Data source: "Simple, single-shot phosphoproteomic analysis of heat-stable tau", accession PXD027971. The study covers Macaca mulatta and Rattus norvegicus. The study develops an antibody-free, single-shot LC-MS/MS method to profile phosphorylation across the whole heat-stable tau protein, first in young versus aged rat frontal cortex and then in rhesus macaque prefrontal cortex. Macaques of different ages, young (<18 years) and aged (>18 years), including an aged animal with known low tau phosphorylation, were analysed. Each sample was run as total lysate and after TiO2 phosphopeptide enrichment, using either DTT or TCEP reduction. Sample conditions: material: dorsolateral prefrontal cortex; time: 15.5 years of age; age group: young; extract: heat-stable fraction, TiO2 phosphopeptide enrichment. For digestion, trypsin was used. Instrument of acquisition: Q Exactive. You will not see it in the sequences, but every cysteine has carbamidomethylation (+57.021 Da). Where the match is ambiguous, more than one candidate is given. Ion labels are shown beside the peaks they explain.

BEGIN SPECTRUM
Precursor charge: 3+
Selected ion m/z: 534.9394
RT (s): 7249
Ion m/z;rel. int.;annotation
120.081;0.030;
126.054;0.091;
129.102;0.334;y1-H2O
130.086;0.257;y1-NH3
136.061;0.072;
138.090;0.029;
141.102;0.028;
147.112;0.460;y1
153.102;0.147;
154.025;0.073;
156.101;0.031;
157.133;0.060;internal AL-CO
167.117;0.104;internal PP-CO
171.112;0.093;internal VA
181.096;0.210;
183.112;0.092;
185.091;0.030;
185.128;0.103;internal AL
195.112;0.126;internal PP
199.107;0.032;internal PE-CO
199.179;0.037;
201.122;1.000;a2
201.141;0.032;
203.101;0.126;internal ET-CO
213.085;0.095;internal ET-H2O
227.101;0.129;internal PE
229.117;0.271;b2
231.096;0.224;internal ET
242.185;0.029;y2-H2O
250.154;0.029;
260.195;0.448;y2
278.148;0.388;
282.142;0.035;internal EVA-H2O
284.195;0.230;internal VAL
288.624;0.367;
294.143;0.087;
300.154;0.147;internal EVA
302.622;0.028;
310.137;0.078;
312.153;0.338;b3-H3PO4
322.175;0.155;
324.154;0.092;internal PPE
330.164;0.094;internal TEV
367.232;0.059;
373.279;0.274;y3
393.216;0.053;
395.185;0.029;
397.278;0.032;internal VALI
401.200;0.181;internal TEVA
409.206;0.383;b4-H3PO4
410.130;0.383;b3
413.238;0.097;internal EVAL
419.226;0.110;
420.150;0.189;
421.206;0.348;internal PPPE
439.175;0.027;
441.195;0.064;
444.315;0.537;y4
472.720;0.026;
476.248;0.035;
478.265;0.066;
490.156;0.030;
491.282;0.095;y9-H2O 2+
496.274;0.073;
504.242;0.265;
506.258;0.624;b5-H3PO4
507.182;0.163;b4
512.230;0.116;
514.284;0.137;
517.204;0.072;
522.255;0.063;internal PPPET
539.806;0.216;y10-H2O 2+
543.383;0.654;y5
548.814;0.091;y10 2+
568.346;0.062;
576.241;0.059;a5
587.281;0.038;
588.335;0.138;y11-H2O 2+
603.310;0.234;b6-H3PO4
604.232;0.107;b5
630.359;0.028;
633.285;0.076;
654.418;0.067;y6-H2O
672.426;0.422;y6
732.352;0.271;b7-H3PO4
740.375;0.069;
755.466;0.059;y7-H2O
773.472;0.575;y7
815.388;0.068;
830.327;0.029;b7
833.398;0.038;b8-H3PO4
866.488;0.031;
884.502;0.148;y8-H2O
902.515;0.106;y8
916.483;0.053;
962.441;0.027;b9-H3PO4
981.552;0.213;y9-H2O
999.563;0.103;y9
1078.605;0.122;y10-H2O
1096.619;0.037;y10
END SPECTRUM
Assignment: DLT[+79.9663]PPPETEVALIK - 99%
Elemental formula: C69H116N15O26P; Theoretical neutral mass: 1601.7954 Da; Precursor mass error: +0.6 ppm; Explained intensity: 75%; Bonds covered: 12 of 13; Observed mass: 1601.796 Da